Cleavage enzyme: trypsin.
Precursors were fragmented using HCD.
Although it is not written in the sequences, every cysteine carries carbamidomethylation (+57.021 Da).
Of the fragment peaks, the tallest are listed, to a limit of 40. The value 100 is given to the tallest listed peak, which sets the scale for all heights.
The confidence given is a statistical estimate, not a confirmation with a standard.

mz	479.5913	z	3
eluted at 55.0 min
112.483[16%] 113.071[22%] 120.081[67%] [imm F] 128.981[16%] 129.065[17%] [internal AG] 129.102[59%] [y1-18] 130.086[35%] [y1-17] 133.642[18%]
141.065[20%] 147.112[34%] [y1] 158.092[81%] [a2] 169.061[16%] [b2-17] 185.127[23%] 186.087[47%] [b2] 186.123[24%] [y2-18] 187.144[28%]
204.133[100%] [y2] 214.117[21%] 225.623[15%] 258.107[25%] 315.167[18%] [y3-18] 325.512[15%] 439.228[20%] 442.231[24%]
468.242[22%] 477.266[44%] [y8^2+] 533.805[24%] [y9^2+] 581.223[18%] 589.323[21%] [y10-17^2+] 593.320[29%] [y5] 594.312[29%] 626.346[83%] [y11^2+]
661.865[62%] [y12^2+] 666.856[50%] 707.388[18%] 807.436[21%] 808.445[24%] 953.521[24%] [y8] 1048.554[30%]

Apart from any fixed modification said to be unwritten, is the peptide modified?
Negative.

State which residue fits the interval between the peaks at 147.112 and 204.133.
A gap of 57.021 fits glycine (G), residue mass 57.021.

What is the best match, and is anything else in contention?
NAGQIFRGFLEGK
Estimated probability: 99%

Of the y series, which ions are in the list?
y1, y2, y5, y8, y9, y11 and y12.